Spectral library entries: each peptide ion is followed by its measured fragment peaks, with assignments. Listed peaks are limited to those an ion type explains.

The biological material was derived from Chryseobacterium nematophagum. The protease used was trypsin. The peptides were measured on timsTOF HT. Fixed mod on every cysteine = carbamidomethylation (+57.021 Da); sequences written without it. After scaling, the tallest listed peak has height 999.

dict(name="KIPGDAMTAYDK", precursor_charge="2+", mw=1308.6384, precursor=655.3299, ions=[(341.144, 17, "PGDA internal"), (425.204, 12, "y3"), (472.186, 22, "PGDAM internal"), (496.241, 18, "y4"), (573.235, 17, "PGDAMT internal"), (597.289, 48, "y5"), (728.330, 29, "y6"), (799.367, 41, "y7"), (885.458, 11, "b9"), (914.397, 23, "y8"), (971.415, 86, "y9"), (1050.457, 16, "y10-H2O"), (1051.459, 18, "y10-H2O 13C"), (1068.469, 999, "y10"), (1181.551, 53, "y11"), (1309.653, 189, "p")])
How sure: confident